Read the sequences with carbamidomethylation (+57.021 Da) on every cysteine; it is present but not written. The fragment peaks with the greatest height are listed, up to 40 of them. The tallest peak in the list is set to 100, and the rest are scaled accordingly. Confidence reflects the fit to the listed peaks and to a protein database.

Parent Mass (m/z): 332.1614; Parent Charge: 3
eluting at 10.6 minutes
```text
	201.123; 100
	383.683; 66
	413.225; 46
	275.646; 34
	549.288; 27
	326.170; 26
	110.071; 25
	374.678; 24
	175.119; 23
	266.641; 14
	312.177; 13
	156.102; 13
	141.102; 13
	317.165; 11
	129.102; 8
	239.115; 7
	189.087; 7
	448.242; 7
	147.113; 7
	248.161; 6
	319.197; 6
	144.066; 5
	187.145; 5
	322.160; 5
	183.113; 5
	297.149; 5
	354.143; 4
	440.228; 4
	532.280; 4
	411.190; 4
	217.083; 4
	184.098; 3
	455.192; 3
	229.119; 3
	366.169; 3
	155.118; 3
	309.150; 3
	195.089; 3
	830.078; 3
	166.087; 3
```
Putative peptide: DIDTHTHR
Match confidence: confident
Modified residues: none
Chemical formula: C40H63N15O15
Theoretical neutral mass: 993.4628 Da
Precursor error: -0.4 ppm
Protein match: ATP-dependent RNA helicase DDX42 (DDX42, Q86XP3)
Taxon: Homo sapiens
Observed mass: 993.462 Da
Fragment assignments:
```text
	201.123; 100 <a2>
	383.683; 66 <y6^2+>
	413.225; 46 <y3>
	275.646; 34 <y4^2+>
	549.288; 27 <unknown>
	326.170; 26 <y5^2+>
	110.071; 25 <Imm-H>
	374.678; 24 <y6-18^2+>
	175.119; 23 <y1>
	266.641; 14 <y4-18^2+>
	312.177; 13 <y2>
	156.102; 13 <unknown>
	141.102; 13 <unknown>
	317.165; 11 <y5-18^2+>
	129.102; 8 <unknown>
	239.115; 7 <internal TH>
	189.087; 7 <internal DT-28>
	448.242; 7 <unknown>
	147.113; 7 <unknown>
	248.161; 6 <unknown>
	319.197; 6 <unknown>
	144.066; 5 <unknown>
	187.145; 5 <unknown>
	322.160; 5 <unknown>
	183.113; 5 <unknown>
	297.149; 5 <unknown>
	354.143; 4 <internal DTH>
	440.228; 4 <y7^2+>
	532.280; 4 <unknown>
	411.190; 4 <unknown>
	217.083; 4 <internal DT>
	184.098; 3 <unknown>
	455.192; 3 <unknown>
	229.119; 3 <b2>
	366.169; 3 <unknown>
	155.118; 3 <unknown>
	309.150; 3 <unknown>
	195.089; 3 <unknown>
	830.078; 3 <unknown>
	166.087; 3 <unknown>
```

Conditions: The sample derives from Homo sapiens. The protein sample was treated with trypsin for digestion. MS2 fragmentation method: HCD.